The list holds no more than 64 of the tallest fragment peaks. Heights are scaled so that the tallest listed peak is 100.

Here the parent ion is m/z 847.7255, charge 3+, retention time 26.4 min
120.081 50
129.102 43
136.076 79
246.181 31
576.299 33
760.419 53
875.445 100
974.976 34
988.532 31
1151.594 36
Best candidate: FDDTNPAKEDQEYIDAIQSDVK
Posterior probability: 90%
Calculated mass: 2540.1555 Da; Precursor mass error: -0.3 ppm; Bond coverage: 7 of 21; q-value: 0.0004; Observed mass: 2540.155 Da; Order not fixed by the main ion series: F1-N5, P6-E12, A16-I17, Q18-D20, V21-K22
Assigned peaks: 120.081 is Imm-F, 129.102 is y1-18, 136.076 is Imm-Y, 246.181 is y2, 576.299 is y5, 760.419 is y7, 875.445 is y8, 974.976 is y17^2+, 988.532 is y9, 1151.594 is y10

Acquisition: Sample details: material: biological traces on historical clothing; extract: SDS-PAGE single band, trypsin digest. Proteins were proteolysed with trypsin. The mass spectrometer used for acquisition was Orbitrap Astral.